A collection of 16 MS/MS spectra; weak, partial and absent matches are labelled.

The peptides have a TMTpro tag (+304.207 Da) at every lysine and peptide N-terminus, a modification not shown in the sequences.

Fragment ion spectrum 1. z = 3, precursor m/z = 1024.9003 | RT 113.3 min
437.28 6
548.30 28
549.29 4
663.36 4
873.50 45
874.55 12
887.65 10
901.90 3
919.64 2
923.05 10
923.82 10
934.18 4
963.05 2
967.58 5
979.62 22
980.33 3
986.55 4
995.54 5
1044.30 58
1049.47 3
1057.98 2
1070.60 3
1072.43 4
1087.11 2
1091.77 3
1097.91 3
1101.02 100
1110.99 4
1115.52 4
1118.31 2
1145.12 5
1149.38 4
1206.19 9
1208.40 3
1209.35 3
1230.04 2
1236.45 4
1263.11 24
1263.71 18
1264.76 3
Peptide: IREYFGQFGEIEAIELPIDPK
Confidence: probable, 90%
Calculated mass: 3071.6829 Da; Precursor error: -1.2 ppm; Bonds covered: 8 of 20; Protein match: Heterogeneous nuclear ribonucleoprotein A/B (Hnrnpab, Q99020); Protein positions: 175-195; Order not shown by the fragments: I1-G6, Q7-E12, P17-I18, P20-K21
Assignments:
- 437.28: y5^2+
- 548.30: y2
- 549.29: y2 isotope
- 663.36: y3
- 873.50: y5
- 874.55: y5 isotope
- 887.65: b12^2+
- 923.05: b13^2+
- 979.62: b14^2+
- 986.55: y6
- 995.54: b5-H2O
- 1044.30: b15^2+
- 1070.60: b6
- 1101.02: b16^2+
- 1115.52: y7
- 1263.11: b19^2+

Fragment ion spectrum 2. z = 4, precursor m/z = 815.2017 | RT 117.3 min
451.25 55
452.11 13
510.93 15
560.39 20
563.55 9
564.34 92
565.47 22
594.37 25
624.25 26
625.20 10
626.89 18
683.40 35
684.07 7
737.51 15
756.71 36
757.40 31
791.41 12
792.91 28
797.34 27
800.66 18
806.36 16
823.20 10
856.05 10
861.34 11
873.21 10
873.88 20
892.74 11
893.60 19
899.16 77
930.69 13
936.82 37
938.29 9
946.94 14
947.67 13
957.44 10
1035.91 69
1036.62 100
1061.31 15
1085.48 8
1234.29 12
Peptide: LESLM(+15.99)GSVDLFSEDNIPSLVNILK
Confidence: probable, 90%
Calculated mass: 3256.7762 Da; Precursor error: +0.5 ppm; Bonds covered: 8 of 23; Protein match: Myb-binding protein 1A (Mybbp1a, Q7TPV4); Protein positions: 227-250; Order not shown by the fragments: L1-V8, D9-L10, E13-I16, P17-V20, N21-I22
Assignments:
- 451.25: y1
- 452.11: y1 isotope
- 564.34: y2
- 565.47: y2 isotope
- 594.37: y8^2+
- 683.40: b10^2+
- 791.41: y4 or b12-H2O^2+
- 800.66: b12^2+
- 856.05: b13-H2O^2+
- 873.88: y13^2+
- 946.94: y14^2+
- 1035.91: b16^2+
- 1061.31: y16^2+
- 1234.29: b20^2+

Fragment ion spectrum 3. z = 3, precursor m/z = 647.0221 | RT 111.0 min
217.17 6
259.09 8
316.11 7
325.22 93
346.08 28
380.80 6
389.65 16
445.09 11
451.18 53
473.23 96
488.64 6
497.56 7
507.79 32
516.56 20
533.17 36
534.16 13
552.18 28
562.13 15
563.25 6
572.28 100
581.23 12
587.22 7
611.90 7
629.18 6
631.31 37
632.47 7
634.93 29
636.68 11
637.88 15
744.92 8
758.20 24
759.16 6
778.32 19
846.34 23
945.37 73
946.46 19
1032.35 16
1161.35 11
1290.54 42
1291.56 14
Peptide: EVPSEVSEEPTK
Confidence: secure, 99%
Calculated mass: 1938.0443 Da; Precursor error: +0.1 ppm; Bonds covered: 9 of 11; Protein match: Unconventional prefoldin RPB5 interactor (Uri1, Q3TLD5); Protein positions: 506-517; Order not shown by the fragments: E1-V2, P3-S4
Assignments:
- 325.22: y3^2+
- 389.65: y4^2+
- 451.18: y1
- 473.23: b6^2+
- 488.64: y6-H2O^2+
- 497.56: y6^2+
- 507.79: b7-H2O^2+
- 516.56: b7^2+
- 533.17: b2
- 534.16: b2 isotope
- 552.18: y2
- 572.28: b8-H2O^2+
- 581.23: b8^2+
- 611.90: y8^2+
- 631.31: y3-H2O
- 632.47: y3-H2O isotope
- 636.68: b9-H2O^2+
- 744.92: b11^2+
- 778.32: y4
- 846.34: b5
- 945.37: b6
- 946.46: b6 isotope
- 1032.35: b7
- 1161.35: b8
- 1290.54: b9
- 1291.56: b9 isotope

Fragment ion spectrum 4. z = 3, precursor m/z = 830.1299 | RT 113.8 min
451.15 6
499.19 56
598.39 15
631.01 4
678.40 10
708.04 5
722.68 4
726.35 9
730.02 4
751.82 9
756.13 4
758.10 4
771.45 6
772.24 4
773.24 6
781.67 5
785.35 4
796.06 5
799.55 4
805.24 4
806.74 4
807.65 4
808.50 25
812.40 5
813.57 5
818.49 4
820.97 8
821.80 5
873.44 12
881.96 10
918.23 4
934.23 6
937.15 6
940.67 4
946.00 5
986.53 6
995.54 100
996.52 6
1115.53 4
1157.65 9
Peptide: VLALGNEDGSIEIFQVPNLR
Confidence: probable, 90%
Calculated mass: 2487.3658 Da; Precursor error: +0.8 ppm; Bonds covered: 7 of 19; Protein match: Gem-associated protein 5 (Gemin5, Q8BX17); Protein positions: 550-569; Order not shown by the fragments: V1-I11, P17-L19
Assignments:
- 499.19: y4
- 598.39: y5
- 726.35: y6
- 751.82: b12^2+
- 808.50: b13^2+
- 873.44: y7
- 881.96: b14^2+
- 946.00: b15^2+
- 995.54: b16^2+
- 1115.53: y9
- 1157.65: b19^2+

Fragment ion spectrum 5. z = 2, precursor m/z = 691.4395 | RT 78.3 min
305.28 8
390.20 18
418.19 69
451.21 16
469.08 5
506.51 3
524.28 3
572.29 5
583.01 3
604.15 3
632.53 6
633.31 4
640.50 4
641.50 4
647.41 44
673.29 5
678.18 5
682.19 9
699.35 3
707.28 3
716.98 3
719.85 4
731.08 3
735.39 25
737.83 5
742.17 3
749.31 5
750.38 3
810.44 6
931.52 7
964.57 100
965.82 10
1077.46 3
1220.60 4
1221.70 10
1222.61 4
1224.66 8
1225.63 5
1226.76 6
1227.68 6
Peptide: LPGYPVK
Confidence: probable, 90%
Calculated mass: 1380.8626 Da; Precursor error: +1.3 ppm; Bonds covered: 4 of 6; Protein match: Progranulin (Grn, P28798); Protein positions: 272-278; Order not shown by the fragments: P2-G3, P5-V6
Assignments:
- 390.20: a1
- 418.19: b1
- 451.21: y1
- 572.29: b3
- 647.41: y3
- 682.19: p-H2O^2+
- 735.39: b4
- 810.44: y4
- 931.52: b6
- 964.57: y6

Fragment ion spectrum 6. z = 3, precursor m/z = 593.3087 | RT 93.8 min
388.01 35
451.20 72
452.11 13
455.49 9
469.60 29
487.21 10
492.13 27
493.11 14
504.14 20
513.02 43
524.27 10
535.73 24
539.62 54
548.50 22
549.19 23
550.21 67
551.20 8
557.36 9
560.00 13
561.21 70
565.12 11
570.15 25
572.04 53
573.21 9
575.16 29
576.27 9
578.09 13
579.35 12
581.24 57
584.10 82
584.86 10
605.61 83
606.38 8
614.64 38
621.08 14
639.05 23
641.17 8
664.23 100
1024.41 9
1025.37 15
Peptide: M(+15.99)DETDASSAVK
Confidence: secure, 99%
Calculated mass: 1776.9061 Da; Precursor error: -1.0 ppm; Bonds covered: 5 of 10; Protein match: TAR DNA-binding protein 43 (Tardbp, Q921F2); Protein positions: 85-95; Order not shown by the fragments: M1-A6
Assignments:
- 451.20: y1
- 492.13: b6^2+
- 535.73: b7^2+
- 549.19: b2-H2O
- 550.21: y2
- 551.20: y2 isotope
- 570.15: b8-H2O^2+
- 579.35: b8^2+
- 614.64: b9^2+
- 621.08: y3
- 664.23: b10^2+ or y10^2+

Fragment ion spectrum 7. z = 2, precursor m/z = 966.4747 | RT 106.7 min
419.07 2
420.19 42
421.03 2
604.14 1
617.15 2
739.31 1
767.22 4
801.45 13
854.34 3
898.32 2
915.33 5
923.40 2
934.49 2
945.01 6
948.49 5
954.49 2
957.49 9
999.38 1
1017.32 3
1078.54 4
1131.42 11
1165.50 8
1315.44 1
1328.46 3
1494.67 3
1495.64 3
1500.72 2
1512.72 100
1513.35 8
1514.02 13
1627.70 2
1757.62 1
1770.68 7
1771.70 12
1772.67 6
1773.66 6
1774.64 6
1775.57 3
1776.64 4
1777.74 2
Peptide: DPSYSYNPSGQGLSR
Confidence: secure, 99%
Calculated mass: 1930.9346 Da; Precursor error: +0.1 ppm; Bonds covered: 9 of 14; Protein match: BAG family molecular chaperone regulator 4 (Bag4, Q8CI61); Protein positions: 297-311; Order not shown by the fragments: P2-S3, P8-S9, G10-Q11, G12-S14
Assignments:
- 420.19: b1
- 421.03: b1 isotope
- 617.15: y6
- 767.22: b4
- 801.45: y8
- 854.34: b5
- 898.32: y9-NH3
- 915.33: y9
- 957.49: p-H2O^2+
- 999.38: b6-H2O
- 1017.32: b6
- 1078.54: y10
- 1131.42: b7
- 1165.50: y11
- 1315.44: b9
- 1328.46: y12
- 1494.67: y14-H2O
- 1500.72: b11
- 1512.72: y14
- 1757.62: b14

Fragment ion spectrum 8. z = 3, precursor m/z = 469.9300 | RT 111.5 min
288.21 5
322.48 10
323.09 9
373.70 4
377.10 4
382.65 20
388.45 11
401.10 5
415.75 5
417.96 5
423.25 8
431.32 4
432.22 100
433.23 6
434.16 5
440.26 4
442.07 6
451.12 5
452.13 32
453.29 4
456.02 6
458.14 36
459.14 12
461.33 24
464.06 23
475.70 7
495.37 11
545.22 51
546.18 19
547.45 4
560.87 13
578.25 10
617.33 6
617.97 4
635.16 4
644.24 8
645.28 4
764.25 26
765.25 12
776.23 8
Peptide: SGEGEVSGLLR
Confidence: secure, 99%
Calculated mass: 1406.7690 Da; Precursor error: -0.6 ppm; Bonds covered: 7 of 10; Protein match: Transcription intermediary factor 1-beta (Trim28, Q62318); Protein positions: 473-483; Order not shown by the fragments: S1-E3, L10-R11
Assignments:
- 288.21: y2
- 322.48: y6^2+
- 382.65: b5^2+
- 401.10: y3
- 415.75: y8^2+
- 423.25: b6-H2O^2+
- 432.22: b6^2+
- 440.26: y4-H2O
- 458.14: y4
- 459.14: y4 isotope
- 464.06: p-H2O^3+
- 475.70: b7^2+
- 495.37: b8-H2O^2+
- 545.22: y5
- 546.18: y5 isotope
- 560.87: b9^2+
- 578.25: b3
- 635.16: b4
- 644.24: y6
- 645.28: y6 isotope
- 764.25: b5
- 765.25: b5 isotope

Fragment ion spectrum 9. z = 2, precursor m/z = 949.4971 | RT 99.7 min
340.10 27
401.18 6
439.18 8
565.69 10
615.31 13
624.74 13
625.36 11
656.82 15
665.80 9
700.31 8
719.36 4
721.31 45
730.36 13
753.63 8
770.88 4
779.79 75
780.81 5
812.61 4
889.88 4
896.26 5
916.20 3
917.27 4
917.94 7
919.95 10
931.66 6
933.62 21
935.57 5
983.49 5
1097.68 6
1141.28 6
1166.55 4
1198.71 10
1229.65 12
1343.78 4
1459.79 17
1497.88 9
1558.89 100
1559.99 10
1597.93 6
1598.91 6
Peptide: LLIEFYDSPDPER
Confidence: uncertain, 60%
Assignments:
- 401.18: y3
- 700.31: y6
- 1198.71: b7
- 1497.88: b10

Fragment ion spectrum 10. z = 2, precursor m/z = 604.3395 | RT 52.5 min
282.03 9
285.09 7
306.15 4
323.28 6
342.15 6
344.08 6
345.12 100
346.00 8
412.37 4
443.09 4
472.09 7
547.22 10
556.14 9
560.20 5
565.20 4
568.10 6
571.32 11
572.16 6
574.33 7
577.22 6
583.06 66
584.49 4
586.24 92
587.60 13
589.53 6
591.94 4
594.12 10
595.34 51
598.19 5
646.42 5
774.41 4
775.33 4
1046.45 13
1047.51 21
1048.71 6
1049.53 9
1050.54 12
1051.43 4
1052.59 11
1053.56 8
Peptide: QNVQTTGR
Confidence: probable, 90%
Calculated mass: 1206.6641 Da; Precursor error: +0.3 ppm; Bonds covered: 3 of 7; Protein match: FMR1-interacting protein NUFIP1 (Nufip1, Q9QXX8); Protein positions: 397-404; Order not shown by the fragments: Q1-N2, T5-R8
Assignments:
- 282.03: y5^2+
- 547.22: b2
- 595.34: p-H2O^2+
- 646.42: b3
- 774.41: b4

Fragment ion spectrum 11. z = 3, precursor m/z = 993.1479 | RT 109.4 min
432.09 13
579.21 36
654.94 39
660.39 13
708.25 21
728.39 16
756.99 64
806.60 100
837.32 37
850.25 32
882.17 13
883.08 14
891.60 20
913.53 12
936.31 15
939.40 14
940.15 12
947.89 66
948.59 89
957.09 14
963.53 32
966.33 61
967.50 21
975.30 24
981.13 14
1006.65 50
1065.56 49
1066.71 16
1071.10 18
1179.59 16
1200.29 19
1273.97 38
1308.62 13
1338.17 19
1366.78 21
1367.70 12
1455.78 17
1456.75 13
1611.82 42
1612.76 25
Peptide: LLEEM(+15.99)DQEFGVSTLVEEEFEQR
Confidence: secure, 99%
Calculated mass: 2976.4235 Da; Precursor error: -0.5 ppm; Bonds covered: 15 of 21; Protein match: U4/U6.U5 tri-snRNP-associated protein 1 (Sart1, Q9Z315); Protein positions: 223-244; Order not shown by the fragments: L1-E3, E4-M5, D6-Q7, T13-L14, Q21-R22
Assignments:
- 432.09: y3
- 579.21: y4
- 654.94: b8^2+
- 660.39: b3
- 708.25: y5
- 728.39: b9^2+
- 756.99: b10^2+
- 806.60: b11^2+
- 837.32: y6
- 850.25: b12^2+
- 891.60: b13-H2O^2+ or y15-NH3^2+
- 936.31: b5
- 947.89: b14-H2O^2+
- 957.09: b14^2+
- 966.33: y7
- 967.50: y7 isotope
- 1006.65: b15^2+
- 1065.56: y8
- 1066.71: y8 isotope
- 1071.10: b16^2+
- 1179.59: b7
- 1200.29: b18^2+
- 1273.97: b19^2+
- 1308.62: b8
- 1338.17: b20^2+
- 1366.78: y11
- 1367.70: y11 isotope
- 1455.78: b9
- 1456.75: b9 isotope
- 1611.82: b11
- 1612.76: b11 isotope

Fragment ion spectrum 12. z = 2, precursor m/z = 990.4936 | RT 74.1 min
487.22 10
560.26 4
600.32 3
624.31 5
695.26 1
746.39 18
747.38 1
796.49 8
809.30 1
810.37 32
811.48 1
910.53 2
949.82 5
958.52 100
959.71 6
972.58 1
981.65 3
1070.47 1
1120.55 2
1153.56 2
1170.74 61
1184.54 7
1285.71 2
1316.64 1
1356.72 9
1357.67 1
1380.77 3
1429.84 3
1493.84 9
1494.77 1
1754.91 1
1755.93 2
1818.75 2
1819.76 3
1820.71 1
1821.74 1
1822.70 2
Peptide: GM(+15.99)DADPYNPVLPTNR
Confidence: secure, 99%
Calculated mass: 1978.9743 Da; Precursor error: -0.8 ppm; Bonds covered: 7 of 14; Protein match: RNA polymerase II-associated protein 3 (Rpap3, Q9D706); Protein positions: 160-174; Order not shown by the fragments: G1-D3, P6-Y7, P9-V10, P12-R15
Assignments:
- 487.22: y4
- 600.32: y5
- 624.31: b3
- 796.49: y7
- 810.37: b5
- 811.48: b5 isotope
- 981.65: p-H2O^2+
- 1070.47: b7
- 1170.74: y10
- 1184.54: b8
- 1285.71: y11
- 1356.72: y12
- 1357.67: y12 isotope
- 1380.77: b10
- 1493.84: b11
- 1494.77: b11 isotope

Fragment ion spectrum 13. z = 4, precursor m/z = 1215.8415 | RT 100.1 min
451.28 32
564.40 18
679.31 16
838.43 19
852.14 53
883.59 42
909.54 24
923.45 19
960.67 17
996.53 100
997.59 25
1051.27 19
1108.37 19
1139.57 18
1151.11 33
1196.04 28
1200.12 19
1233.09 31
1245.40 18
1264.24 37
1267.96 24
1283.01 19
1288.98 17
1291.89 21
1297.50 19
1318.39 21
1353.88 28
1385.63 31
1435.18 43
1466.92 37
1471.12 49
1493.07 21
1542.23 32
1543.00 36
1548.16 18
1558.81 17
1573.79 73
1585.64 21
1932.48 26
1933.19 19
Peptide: NTADVEESADGM(+15.99)ILGPEDLSYQLYDVSGESSSAISTEDLK
Confidence: uncertain, 60%
Assignments:
- 451.28: y1
- 564.40: y2
- 679.31: y3
- 909.54: y5
- 996.53: y6
- 997.59: y6 isotope
- 1139.57: b19^2+
- 1264.24: b21^2+
- 1267.96: y9
- 1291.89: y21^2+
- 1385.63: b23^2+
- 1466.92: b24^2+
- 1471.12: y24^2+
- 1548.16: y26^2+
- 1573.79: b26^2+
- 1933.19: b34^2+

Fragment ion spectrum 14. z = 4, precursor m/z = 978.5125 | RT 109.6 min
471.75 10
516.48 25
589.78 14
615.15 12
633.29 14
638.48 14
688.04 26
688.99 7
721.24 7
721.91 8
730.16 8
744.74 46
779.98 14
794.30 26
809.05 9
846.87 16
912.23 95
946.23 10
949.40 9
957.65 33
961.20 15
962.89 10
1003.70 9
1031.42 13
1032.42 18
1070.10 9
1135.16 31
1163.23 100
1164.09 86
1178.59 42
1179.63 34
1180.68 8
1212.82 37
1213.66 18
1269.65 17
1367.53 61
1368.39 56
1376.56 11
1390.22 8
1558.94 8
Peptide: QLSPTEAFPVLVGDM(+15.99)DNSGSLNAQVIHQLSPGLR
Confidence: probable, 90%
Calculated mass: 3910.0219 Da; Precursor error: -0.3 ppm; Bonds covered: 10 of 33; Protein match: Mitochondrial import receptor subunit TOM40 homolog (Tomm40, Q9QYA2); Protein positions: 140-173; Order not shown by the fragments: Q1-S3, T5-A7, G13-M15, N17-R34
Assignments:
- 516.48: b7^2+
- 589.78: b8^2+
- 633.29: b3
- 638.48: b9^2+
- 688.04: b10^2+
- 730.16: b4
- 809.05: y23^3+
- 912.23: y26^3+
- 946.23: y18^2+
- 961.20: y27^3+
- 1003.70: y19^2+
- 1031.42: b7
- 1163.23: y22^2+
- 1178.59: b8
- 1179.63: b8 isotope
- 1212.82: y23^2+
- 1367.53: y26^2+
- 1558.94: a12

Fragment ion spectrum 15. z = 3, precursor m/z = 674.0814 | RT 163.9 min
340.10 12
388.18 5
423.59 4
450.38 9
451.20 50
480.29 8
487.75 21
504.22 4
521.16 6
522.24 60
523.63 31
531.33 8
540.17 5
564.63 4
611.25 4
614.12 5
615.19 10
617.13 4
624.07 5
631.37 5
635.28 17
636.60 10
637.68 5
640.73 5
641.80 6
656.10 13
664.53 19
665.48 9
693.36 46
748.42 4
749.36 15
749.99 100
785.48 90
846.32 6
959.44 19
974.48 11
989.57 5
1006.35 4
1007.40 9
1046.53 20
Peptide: NVLSGAISPELIAK
Confidence: secure, 99%
Calculated mass: 2019.2225 Da; Precursor error: -0.1 ppm; Bonds covered: 8 of 13; Protein match: Transcription elongation factor A protein 3 (Tcea3, P23881); Protein positions: 255-268; Order not shown by the fragments: N1-L3, S4-A6, P9-E10
Assignments:
- 451.20: y1
- 480.29: b7^2+
- 487.75: y6^2+
- 504.22: y2-H2O
- 522.24: y2
- 523.63: b8^2+
- 531.33: y7^2+
- 631.37: b3
- 635.28: y3
- 636.60: b10^2+
- 693.36: b11^2+
- 748.42: y4
- 749.99: b12^2+
- 785.48: b13^2+
- 846.32: b6
- 959.44: b7
- 974.48: y6
- 1046.53: b8

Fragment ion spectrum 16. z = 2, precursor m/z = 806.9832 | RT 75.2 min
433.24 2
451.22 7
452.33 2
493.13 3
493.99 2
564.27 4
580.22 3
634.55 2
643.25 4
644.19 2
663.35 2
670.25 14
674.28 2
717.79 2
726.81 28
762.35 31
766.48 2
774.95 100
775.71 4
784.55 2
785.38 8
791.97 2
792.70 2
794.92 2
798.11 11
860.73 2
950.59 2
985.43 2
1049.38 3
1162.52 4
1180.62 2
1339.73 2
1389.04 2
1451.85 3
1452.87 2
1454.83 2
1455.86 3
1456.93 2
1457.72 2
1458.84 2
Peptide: QQLM(+15.99)EVLK
Confidence: secure, 99%
Calculated mass: 1611.9515 Da; Precursor error: +0.2 ppm; Bonds covered: 5 of 7; Protein match: Myb-binding protein 1A (Mybbp1a, Q7TPV4); Protein positions: 757-764; Order not shown by the fragments: Q2-L3, M4-E5
Assignments:
- 451.22: y1
- 452.33: y1 isotope
- 564.27: y2
- 663.35: y3
- 674.28: b3
- 798.11: p-H2O^2+
- 1049.38: b6
- 1162.52: b7
- 1180.62: y7

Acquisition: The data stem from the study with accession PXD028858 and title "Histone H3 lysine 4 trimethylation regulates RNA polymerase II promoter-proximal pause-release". Sample: Mus musculus. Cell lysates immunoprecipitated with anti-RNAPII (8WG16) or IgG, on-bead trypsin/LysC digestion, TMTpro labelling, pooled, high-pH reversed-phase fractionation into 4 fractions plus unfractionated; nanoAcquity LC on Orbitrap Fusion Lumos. The sample: strain: E14 embryonic stem cells, DPY30-mAID; material: cells; extract: immunoprecipitate; mixed conditions: vehicle (DMSO) 0 h and auxin 8 h; anti-RNA polymerase II and IgG control pull-downs. The digest was prepared with trypsin. Tandem mass spectra were obtained on Orbitrap Fusion Lumos by means of CID fragmentation. Fragments were measured at unit resolution, so match them within 0.5 m/z.